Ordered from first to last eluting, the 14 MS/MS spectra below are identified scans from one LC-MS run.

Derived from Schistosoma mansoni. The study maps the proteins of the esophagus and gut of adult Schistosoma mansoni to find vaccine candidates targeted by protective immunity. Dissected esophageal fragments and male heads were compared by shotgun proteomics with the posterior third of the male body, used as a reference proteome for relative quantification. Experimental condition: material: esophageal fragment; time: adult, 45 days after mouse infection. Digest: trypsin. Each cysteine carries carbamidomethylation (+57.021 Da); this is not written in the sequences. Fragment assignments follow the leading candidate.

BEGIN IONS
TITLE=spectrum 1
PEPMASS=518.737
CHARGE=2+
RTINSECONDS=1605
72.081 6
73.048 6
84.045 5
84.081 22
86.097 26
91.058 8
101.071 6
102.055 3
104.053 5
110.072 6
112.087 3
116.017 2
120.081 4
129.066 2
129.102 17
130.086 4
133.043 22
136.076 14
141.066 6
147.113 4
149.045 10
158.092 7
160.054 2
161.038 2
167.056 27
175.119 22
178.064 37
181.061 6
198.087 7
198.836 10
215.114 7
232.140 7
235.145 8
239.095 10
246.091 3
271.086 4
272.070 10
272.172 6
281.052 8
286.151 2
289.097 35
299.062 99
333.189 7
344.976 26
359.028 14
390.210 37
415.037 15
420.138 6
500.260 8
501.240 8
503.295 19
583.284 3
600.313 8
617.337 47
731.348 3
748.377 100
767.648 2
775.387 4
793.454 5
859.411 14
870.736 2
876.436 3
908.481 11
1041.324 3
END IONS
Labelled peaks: y1 at 175.119 | y2 at 232.140 | y3 at 333.189 | y4 at 390.210 | y5 at 503.295 | y6 at 617.337 | y7 at 748.377 | y8 at 876.436 | b2 at 289.097 | b3 at 420.138 | y1-17 at 158.092 | y2-17 at 215.114 | y6-17 at 600.313 | y7-17 at 731.348 | y8-17 at 859.411 | b2-18 at 271.086 | b2-17 at 272.070 | a1 at 133.043 | MN internal at 246.091 | imm Q-17 at 84.045 | imm L/I at 86.097 | imm Q at 101.071 | imm M at 104.053 | imm R-17 at 112.087
Candidates, best first:
1. CQMNLGTGR: very high
Calculated mass: 1035.4590 Da
Share of listed intensity explained: 48%
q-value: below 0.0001
Protein match: Transforming growth factor-beta-induced protein ig-h3 (A0A3Q0KT37)

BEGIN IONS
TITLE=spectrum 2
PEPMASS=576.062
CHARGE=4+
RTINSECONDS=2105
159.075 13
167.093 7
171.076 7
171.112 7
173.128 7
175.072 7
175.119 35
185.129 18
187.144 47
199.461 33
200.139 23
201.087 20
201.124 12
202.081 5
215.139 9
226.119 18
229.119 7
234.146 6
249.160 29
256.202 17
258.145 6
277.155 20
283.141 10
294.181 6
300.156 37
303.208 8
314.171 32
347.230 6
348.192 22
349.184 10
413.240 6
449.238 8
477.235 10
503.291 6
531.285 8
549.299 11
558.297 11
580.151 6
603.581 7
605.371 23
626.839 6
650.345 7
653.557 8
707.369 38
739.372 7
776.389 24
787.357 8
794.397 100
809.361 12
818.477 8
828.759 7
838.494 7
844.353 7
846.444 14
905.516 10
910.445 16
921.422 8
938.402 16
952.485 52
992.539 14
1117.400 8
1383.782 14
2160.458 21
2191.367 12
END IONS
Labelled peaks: y1 at 175.119 | y3 at 349.184 | y5 at 549.299 | y6 at 650.345 | y7 at 707.369 | y8 at 794.397 | b13^2+ at 626.839 | b16^3+ at 503.291 | y5-18 at 531.285 | y8-18 at 776.389 | b8-18 at 838.494 | ISG internal at 258.145 | PGQ internal at 283.141
Candidates, best first:
1. RKGVLTNSPGQGGAAISGTSLSSR: high
Calculated mass: 2300.2197 Da
Share of listed intensity explained: 27%
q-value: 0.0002
Protein match: Histone H2A (G4VN61)

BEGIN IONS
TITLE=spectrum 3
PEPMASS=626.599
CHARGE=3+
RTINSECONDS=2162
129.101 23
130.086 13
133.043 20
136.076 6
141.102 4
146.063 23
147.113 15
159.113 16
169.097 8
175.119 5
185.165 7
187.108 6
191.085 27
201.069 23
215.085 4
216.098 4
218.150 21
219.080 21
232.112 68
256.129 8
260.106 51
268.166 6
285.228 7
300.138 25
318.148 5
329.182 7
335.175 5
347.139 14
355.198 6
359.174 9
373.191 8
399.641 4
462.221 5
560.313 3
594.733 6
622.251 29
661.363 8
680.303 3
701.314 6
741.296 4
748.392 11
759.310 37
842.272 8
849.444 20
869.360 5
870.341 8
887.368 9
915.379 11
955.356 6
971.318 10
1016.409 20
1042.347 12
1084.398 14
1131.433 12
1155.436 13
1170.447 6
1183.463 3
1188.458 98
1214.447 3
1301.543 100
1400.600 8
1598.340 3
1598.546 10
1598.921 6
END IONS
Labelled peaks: y1 at 147.113 | y2 at 218.150 | y4 at 462.221 | y5 at 622.251 | y6 at 759.310 | y7 at 887.368 | y8 at 1016.409 | y9 at 1131.433 | y10 at 1188.458 | y10^2+ at 594.733 | y11 at 1301.543 | y12 at 1400.600 | b2 at 219.080 | b3 at 318.148 | y1-18 at 129.101 | y1-17 at 130.086 | y3-18 at 329.182 | y6-18 at 741.296 | y7-18 at 869.360 | y7-17 at 870.341 | y10-18 at 1170.447 | b2-18 at 201.069 | b3-18 at 300.138 | a2 at 191.085 | SV-28 internal at 159.113 | SV-18 internal at 169.097 | SV internal at 187.108 | VC-28 internal at 232.112 | VC internal at 260.106 | SVC internal at 347.139 | VCV internal at 359.174 | CVL internal at 373.191 | imm C(cam) at 133.043
Candidates, best first:
1. MSVCVLGDEQHCDEAK: very high
Calculated mass: 1876.7754 Da
Share of listed intensity explained: 75%
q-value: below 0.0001

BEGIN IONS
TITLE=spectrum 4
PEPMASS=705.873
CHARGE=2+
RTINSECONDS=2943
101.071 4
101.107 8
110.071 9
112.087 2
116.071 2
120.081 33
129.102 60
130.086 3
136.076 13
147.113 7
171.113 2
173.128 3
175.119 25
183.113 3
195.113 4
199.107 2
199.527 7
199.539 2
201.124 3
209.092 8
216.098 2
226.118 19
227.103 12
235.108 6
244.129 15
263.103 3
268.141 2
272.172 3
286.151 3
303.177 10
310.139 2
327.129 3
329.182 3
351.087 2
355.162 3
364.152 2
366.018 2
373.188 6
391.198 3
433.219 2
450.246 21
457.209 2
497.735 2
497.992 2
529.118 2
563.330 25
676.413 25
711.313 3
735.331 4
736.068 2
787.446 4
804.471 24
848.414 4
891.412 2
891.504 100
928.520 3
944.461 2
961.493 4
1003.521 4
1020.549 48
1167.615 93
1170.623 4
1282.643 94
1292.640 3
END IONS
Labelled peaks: y1 at 175.119 | y2 at 303.177 | y3 at 450.246 | y4 at 563.330 | y5 at 676.413 | y6 at 804.471 | y7 at 891.504 | y8 at 1020.549 | y9 at 1167.615 | y10 at 1282.643 | b2 at 244.129 | b3 at 391.198 | b6 at 735.331 | b7 at 848.414 | b8 at 961.493 | y2-17 at 286.151 | y3-17 at 433.219 | y6-17 at 787.446 | y8-17 at 1003.521 | b2-18 at 226.118 | b2-17 at 227.103 | b3-18 at 373.188 | a1 at 101.107 | SQ internal at 216.098 | DF-28 internal at 235.108 | DF internal at 263.103 | SQL internal at 329.182 | FES internal at 364.152 | imm Q at 101.071 | imm R-17 at 112.087 | imm F at 120.081
Candidates, best first:
1. KDFESQLLFQR: very high
Calculated mass: 1409.7303 Da
Share of listed intensity explained: 78%
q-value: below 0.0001
Protein match: LTD domain-containing protein (A0A5K4FFR4)

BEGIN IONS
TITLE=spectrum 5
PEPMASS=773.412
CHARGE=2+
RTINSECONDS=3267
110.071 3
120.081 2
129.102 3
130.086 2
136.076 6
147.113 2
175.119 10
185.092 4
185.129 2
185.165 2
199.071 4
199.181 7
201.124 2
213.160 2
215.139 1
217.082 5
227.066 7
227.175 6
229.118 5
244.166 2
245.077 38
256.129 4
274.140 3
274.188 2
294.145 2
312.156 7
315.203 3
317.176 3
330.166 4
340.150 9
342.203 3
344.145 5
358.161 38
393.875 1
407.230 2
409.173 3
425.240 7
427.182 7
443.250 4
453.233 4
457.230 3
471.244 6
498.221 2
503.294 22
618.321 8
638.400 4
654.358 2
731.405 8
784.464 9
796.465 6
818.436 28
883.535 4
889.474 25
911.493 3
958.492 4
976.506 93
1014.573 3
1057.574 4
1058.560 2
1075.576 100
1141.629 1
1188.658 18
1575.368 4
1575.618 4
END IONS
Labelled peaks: y1 at 175.119 | y2 at 274.188 | y4 at 503.294 | y5 at 618.321 | y6 at 731.405 | y7 at 818.436 | y8 at 889.474 | y9 at 976.506 | y10 at 1075.576 | y11 at 1188.658 | b2 at 245.077 | b3 at 358.161 | b4 at 471.244 | y9-18 at 958.492 | b2-18 at 227.066 | b3-18 at 340.150 | b4-18 at 453.233 | a2 at 217.082 | a3 at 330.166 | a4 at 443.250 | IV-28 internal at 185.165 | LI-28 internal at 199.181 | SL internal at 201.124 | IV internal at 213.160 | LI internal at 227.175 | DL internal at 229.118 | DLI internal at 342.203
Candidates, best first:
1. EDLIVSASLDQTVR: very high
Calculated mass: 1544.8046 Da
Share of listed intensity explained: 78%
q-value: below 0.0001
Protein match: Coatomer subunit alpha (A0A5K4F234)

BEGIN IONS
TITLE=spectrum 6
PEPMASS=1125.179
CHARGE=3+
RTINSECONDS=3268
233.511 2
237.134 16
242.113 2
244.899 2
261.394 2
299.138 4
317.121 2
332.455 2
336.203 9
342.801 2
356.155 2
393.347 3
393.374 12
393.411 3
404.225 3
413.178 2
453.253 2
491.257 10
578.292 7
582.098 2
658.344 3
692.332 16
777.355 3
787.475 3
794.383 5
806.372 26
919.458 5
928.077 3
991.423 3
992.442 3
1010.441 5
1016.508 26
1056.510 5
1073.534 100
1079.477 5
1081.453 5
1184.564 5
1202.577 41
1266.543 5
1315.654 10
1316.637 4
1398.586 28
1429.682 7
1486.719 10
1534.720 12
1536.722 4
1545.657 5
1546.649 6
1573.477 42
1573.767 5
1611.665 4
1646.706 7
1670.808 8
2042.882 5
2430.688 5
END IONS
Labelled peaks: y3 at 404.225 | y4 at 491.257 | y5 at 578.292 | y6 at 692.332 | y7 at 806.372 | y8 at 919.458 | y9 at 1016.508 | y10 at 1073.534 | y11 at 1202.577 | y12 at 1315.654 | y13 at 1429.682 | y14 at 1486.719 | y15 at 1573.767 | y16 at 1670.808 | b2 at 237.134 | b3 at 336.203 | b7 at 794.383 | b9 at 1010.441 | b12 at 1398.586 | b13 at 1545.657 | b14 at 1646.706 | y10-17 at 1056.510 | y11-18 at 1184.564 | b7-17 at 777.355 | b9-18 at 992.442 | b10-18 at 1079.477 | b11-17 at 1266.543 | GPS internal at 242.113 | PSGN internal at 356.155 | b13 isotope at 1546.649
Candidates, best first:
1. VHVTQNDSESWDFTGPSGNLEGPLNNSSTQR: very high
Calculated mass: 3372.5243 Da
Share of listed intensity explained: 74%
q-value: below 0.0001
Protein match: Heterogeneous nuclear ribonucleoprotein l (Hnrnp l), putative (A0A3Q0KBW8)

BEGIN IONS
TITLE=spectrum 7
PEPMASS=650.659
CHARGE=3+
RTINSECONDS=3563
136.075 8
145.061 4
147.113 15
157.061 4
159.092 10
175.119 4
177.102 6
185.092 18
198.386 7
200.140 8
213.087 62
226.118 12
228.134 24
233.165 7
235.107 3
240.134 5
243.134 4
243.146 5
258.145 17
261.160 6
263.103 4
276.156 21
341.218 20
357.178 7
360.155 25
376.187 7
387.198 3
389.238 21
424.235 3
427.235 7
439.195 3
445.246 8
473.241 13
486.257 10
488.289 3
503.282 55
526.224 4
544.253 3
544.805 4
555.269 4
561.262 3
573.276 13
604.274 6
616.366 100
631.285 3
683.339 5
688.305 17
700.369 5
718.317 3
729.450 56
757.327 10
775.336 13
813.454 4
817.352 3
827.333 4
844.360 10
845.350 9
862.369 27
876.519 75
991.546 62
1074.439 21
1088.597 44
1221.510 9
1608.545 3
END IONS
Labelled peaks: y1 at 147.113 | y2 at 276.156 | y3 at 389.238 | y4 at 503.282 | y5 at 616.366 | y6 at 729.450 | y7 at 876.519 | y8 at 991.546 | y9 at 1088.597 | y9^2+ at 544.805 | b2 at 145.061 | b4 at 387.198 | b5 at 573.276 | b6 at 688.305 | b7 at 775.336 | b8 at 862.369 | b10 at 1074.439 | b11 at 1221.510 | y2-18 at 258.145 | y4-17 at 486.257 | b5-18 at 555.269 | b7-18 at 757.327 | b8-18 at 844.360 | b8-17 at 845.350 | SP internal at 185.092 | IN-28 internal at 200.140 | PD internal at 213.087 | IN internal at 228.134 | FL-28 internal at 233.165 | DF-28 internal at 235.107 | LE internal at 243.134 | NK internal at 243.146 | FL internal at 261.160 | DF internal at 263.103 | LIN internal at 341.218 | NLE internal at 357.178 | PDF internal at 360.155 | DFL internal at 376.187 | PDFL internal at 473.241 | FLIN internal at 488.289 | NKWD internal at 544.253 | PDFLIN internal at 700.369 | imm W at 159.092
Candidates, best first:
1. GSNKWDSSPDFLINLEK: very high
Calculated mass: 1948.9531 Da
Share of listed intensity explained: 89%
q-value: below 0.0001

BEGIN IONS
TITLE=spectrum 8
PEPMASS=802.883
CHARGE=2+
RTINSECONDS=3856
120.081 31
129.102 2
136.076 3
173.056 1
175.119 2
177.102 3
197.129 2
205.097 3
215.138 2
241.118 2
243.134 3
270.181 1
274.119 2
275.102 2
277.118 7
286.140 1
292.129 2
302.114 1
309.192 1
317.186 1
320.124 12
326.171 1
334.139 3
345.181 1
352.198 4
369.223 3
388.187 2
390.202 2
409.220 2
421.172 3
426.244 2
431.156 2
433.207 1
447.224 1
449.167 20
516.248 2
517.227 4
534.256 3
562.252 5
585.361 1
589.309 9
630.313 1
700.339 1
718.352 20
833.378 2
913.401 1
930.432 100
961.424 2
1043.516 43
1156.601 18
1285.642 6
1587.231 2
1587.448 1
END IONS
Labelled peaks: y1 at 175.119 | y3 at 369.223 | y4 at 426.244 | y5 at 589.309 | y6 at 718.352 | y7 at 833.378 | y8 at 930.432 | y9 at 1043.516 | y10 at 1156.601 | y11 at 1285.642 | b2 at 173.056 | b3 at 320.124 | b4 at 449.167 | b5 at 562.252 | y3-17 at 352.198 | y4-17 at 409.220 | y6-18 at 700.339 | y8-17 at 913.401 | b3-18 at 302.114 | b4-18 at 431.156 | a3 at 292.129 | a4 at 421.172 | a5 at 534.256 | GF-28 internal at 177.102 | GF internal at 205.097 | EI-28 internal at 215.138 | EI internal at 243.134 | FE internal at 277.118 | LPD internal at 326.171 | GFE internal at 334.139 | FEI internal at 390.202 | GFEI internal at 447.224 | imm F at 120.081 | imm Y at 136.076
Candidates, best first:
1. DGFEILPDEYGPPR: very high
Calculated mass: 1603.7518 Da
Share of listed intensity explained: 91%
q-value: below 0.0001
Protein match: Titin (A0A5K4F423)

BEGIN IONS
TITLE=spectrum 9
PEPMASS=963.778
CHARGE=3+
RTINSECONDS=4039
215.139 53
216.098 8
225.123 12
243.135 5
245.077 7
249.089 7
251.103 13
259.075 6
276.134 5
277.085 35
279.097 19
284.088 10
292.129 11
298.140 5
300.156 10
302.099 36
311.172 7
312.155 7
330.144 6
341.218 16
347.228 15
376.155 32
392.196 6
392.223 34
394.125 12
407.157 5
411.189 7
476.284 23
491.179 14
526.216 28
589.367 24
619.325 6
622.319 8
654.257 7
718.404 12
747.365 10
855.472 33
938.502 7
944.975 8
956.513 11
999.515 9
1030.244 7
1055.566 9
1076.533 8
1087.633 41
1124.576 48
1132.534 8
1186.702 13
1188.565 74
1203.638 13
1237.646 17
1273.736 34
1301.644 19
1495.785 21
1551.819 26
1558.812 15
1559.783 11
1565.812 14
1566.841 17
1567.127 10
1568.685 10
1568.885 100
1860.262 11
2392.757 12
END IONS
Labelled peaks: y4 at 476.284 | y5 at 589.367 | y6 at 718.404 | y7 at 855.472 | y10 at 1188.565 | y11 at 1301.644 | y14 at 1558.812 | b2 at 243.135 | b3 at 300.156 | y8-64 at 938.502 | y10-64 at 1124.576 | b2-18 at 225.123 | b4-18 at 411.189 | b5-18 at 526.216 | a2 at 215.139 | AGS internal at 216.098 | FAG internal at 276.134 | GED-18 internal at 284.088 | GED internal at 302.099 | DYD internal at 394.125 | DYQ internal at 407.157
Candidates, best first:
1. ELGEDYDYQFAGSLLGEM[Oxidation]HEISTLR: high
Calculated mass: 2888.3175 Da
Share of listed intensity explained: 40%
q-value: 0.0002

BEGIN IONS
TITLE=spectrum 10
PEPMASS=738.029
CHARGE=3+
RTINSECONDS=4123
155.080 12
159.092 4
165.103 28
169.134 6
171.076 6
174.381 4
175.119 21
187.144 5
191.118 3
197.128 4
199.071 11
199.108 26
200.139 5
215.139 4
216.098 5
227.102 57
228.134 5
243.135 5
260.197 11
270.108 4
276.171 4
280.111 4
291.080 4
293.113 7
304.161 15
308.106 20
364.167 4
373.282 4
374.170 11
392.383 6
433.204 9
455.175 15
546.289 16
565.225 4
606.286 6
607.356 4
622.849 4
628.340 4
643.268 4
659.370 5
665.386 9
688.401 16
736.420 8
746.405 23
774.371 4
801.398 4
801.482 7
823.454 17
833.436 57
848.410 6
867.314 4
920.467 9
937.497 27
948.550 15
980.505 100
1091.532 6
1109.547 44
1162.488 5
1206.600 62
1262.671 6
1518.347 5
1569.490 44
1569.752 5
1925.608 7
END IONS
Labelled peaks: y2 at 260.197 | y3 at 373.282 | y3^2+ at 187.144 | y5 at 665.386 | y6 at 736.420 | y7 at 823.454 | y8 at 937.497 | b2 at 308.106 | b3 at 455.175 | b9 at 1162.488 | y8-17 at 920.467 | a2 at 280.111
Candidates, best first:
1. FCFFKEDSTLNSAYEILK: very high
Calculated mass: 2211.0558 Da
Share of listed intensity explained: 15%
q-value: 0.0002

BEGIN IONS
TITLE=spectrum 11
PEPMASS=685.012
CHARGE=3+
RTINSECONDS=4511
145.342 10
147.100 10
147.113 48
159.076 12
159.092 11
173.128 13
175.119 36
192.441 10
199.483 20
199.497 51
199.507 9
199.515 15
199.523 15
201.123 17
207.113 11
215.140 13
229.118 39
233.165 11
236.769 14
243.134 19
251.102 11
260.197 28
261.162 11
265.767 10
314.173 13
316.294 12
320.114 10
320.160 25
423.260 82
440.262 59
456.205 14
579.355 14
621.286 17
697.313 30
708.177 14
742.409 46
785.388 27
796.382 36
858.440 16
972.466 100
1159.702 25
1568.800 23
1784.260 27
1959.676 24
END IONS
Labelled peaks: y1 at 147.113 | y2 at 260.197 | y3 at 423.260 | y5 at 579.355 | y6 at 742.409 | y8 at 972.466 | b5 at 621.286 | b4-18 at 456.205 | YGV internal at 320.160
Candidates, best first:
1. ETDKFISFLDDYGVYLK: high
Calculated mass: 2052.0092 Da
Share of listed intensity explained: 35%
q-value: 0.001

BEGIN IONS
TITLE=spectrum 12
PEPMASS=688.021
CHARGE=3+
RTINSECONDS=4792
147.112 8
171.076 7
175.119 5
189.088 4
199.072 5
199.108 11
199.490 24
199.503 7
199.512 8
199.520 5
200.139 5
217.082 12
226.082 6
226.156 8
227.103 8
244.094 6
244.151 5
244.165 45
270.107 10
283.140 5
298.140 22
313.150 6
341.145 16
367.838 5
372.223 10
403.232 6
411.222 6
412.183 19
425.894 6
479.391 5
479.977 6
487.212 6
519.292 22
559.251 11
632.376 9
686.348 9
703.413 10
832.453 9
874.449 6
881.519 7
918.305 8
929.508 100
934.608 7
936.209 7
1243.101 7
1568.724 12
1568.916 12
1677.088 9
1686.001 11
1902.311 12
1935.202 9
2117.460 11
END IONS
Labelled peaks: y1 at 147.112 | y2 at 244.165 | y4 at 372.223 | y5 at 519.292 | y6 at 632.376 | y7 at 703.413 | y8 at 832.453 | y9 at 929.508 | b2 at 217.082 | y2-18 at 226.156 | b2-18 at 199.072 | b3-18 at 270.107 | b4-18 at 341.145 | b5-18 at 412.183 | b6-18 at 559.251 | a2 at 189.088 | PE-28 internal at 199.108 | EN-18 internal at 226.082 | PE internal at 227.103 | EN internal at 244.094 | PEA internal at 298.140 | AAFL internal at 403.232 | LPEA internal at 411.222
Candidates, best first:
1. ESAAAFLSENLPEAIFGAPK: high
Calculated mass: 2061.0419 Da
Share of listed intensity explained: 61%
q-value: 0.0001

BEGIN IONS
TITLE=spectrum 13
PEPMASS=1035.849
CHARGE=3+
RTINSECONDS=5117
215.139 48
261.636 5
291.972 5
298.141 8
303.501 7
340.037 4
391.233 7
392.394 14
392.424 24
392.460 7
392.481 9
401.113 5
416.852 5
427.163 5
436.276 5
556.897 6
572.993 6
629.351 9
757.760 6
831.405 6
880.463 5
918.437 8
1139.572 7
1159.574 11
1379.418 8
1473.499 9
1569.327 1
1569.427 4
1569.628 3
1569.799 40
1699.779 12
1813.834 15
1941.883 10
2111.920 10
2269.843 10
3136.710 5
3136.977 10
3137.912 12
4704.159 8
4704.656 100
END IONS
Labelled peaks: y5 at 629.351 | y7 at 831.405 | y8 at 918.437 | y10 at 1159.574 | y14 at 1699.779 | y16 at 1941.883 | b2 at 215.139 | PPPV internal at 391.233
Candidates, best first:
1. TILSDPPPVMIELFDYDQLSSDHFLGR: high
Calculated mass: 3104.5165 Da
Share of listed intensity explained: 23%
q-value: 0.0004

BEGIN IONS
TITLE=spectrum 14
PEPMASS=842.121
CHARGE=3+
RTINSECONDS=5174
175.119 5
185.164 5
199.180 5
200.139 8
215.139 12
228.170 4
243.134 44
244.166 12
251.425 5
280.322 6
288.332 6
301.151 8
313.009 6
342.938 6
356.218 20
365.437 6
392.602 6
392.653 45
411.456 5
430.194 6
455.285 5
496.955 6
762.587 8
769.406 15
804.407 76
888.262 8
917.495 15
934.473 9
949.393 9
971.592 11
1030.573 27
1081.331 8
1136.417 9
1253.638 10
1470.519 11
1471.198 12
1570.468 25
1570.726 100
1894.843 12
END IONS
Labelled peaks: y8 at 804.407 | y9 at 917.495 | y10 at 1030.573 | b2 at 243.134 | b3 at 356.218 | b4 at 455.285 | b7 at 769.406 | b11 at 1253.638 | y17-17^2+ at 934.473 | a2 at 215.139 | GATA internal at 301.151
Candidates, best first:
1. LELVANEIEQNLQLLGATAIEDK: high
Calculated mass: 2523.3432 Da
Share of listed intensity explained: 40%
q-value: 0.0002